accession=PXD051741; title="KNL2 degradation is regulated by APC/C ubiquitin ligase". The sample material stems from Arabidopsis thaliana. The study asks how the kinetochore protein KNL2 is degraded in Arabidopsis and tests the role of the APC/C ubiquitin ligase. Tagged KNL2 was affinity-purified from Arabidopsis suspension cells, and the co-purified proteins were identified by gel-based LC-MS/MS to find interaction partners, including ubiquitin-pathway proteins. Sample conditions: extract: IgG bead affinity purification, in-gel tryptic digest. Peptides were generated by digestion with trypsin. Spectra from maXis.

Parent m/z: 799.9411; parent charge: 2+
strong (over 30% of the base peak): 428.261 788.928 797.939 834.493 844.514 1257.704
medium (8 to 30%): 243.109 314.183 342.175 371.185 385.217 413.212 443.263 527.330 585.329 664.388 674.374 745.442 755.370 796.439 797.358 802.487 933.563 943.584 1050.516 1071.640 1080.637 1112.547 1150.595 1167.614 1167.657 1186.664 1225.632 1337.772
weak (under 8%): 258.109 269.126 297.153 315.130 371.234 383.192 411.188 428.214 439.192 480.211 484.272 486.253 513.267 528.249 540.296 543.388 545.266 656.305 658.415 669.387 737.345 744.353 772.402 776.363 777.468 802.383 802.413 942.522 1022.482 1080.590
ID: GGGAVADQVVSDAIVIK - confident, 99%
PTMs: none; Chemical formula: C69H119N19O24; Theoretical neutral mass: 1597.8675 Da; Precursor mass error: +0.1 ppm; Share of listed intensity explained: 30%; Cleavages seen: 9 of 16; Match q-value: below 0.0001; Observed mass: 1597.868 Da
Identified fragments: 243.11 -> b4 | 314.18 -> a5 | 315.13 -> internal ADQ | 342.18 -> b5 | 385.22 -> a6 | 413.21 -> b6 | 528.25 -> b7 | 543.39 -> y5 | 585.33 -> y11-NH3^2 | 656.31 -> b8 | 658.42 -> y6 | 745.44 -> y7 | 755.37 -> b9 | 844.51 -> y8 | 943.58 -> y9 | 1071.64 -> y10 | 1186.66 -> y11 | 1257.70 -> y12